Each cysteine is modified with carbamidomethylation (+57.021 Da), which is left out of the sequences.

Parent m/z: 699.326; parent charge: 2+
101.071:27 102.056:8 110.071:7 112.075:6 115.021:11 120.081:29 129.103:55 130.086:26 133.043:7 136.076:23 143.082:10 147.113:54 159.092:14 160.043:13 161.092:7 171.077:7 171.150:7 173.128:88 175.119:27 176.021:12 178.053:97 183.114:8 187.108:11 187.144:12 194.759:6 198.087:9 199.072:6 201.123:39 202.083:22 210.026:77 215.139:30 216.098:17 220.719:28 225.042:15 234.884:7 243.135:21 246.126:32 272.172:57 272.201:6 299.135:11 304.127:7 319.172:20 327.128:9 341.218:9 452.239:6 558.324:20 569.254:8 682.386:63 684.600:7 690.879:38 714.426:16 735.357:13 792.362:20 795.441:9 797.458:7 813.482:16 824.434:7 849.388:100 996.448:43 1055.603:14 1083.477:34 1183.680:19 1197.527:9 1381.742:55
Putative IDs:
1. SLNSFGGCLE[Methyl]GSR - probable, 85%
2. something else - unlikely, 15%
Formula: C57H92N18O21S
Calculated mass: 1396.6405 Da
Explained intensity: 29%
Bonds covered: 8 of 12
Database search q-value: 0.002
Protein match: Keratin, type II cytoskeletal 78 (KRT78, Q8N1N4)
Location: 40-52
Organism: Homo sapiens
Neutral mass: 1396.637 Da
Order not shown by the fragments: S1-L2, C8-E10, G11-S12
Explained peaks:
101.071 27 none
102.056 8 none
110.071 7 none
112.075 6 none
115.021 11 none
120.081 29 immonium F
129.103 55 none
130.086 26 none
133.043 7 immonium C(cam)
136.076 23 none
143.082 10 none
147.113 54 none
159.092 14 none
160.043 13 none
161.092 7 none
171.077 7 none
171.150 7 none
173.128 88 a2
175.119 27 y1
176.021 12 none
178.053 97 none
183.114 8 b2-H2O
187.108 11 none
187.144 12 none
194.759 6 none
198.087 9 none
199.072 6 none
201.123 39 b2
202.083 22 none
210.026 77 none
215.139 30 none
216.098 17 none
220.719 28 none
225.042 15 none
234.884 7 none
243.135 21 none
246.126 32 none
272.172 57 none
272.201 6 none
299.135 11 none
304.127 7 none
319.172 20 y3
327.128 9 none
341.218 9 none
452.239 6 none
558.324 20 none
569.254 8 none
682.386 63 none
684.600 7 none
690.879 38 none
714.426 16 none
735.357 13 y6
792.362 20 y7
795.441 9 none
797.458 7 none
813.482 16 none
824.434 7 none
849.388 100 y8
996.448 43 y9
1055.603 14 none
1083.477 34 y10
1183.680 19 none
1197.527 9 y11
1381.742 55 none

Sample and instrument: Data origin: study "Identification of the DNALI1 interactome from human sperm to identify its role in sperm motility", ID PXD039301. The sample comes from Homo sapiens. Recorded for this sample: material: sperm; treatment: IgG control immunoprecipitation; extract: immunoprecipitate, in-gel digest. Enzyme used for proteolysis: trypsin. The peptides were measured on Orbitrap Fusion. Processing: isotope clusters collapsed and converted to charge 1; other peaks left as measured.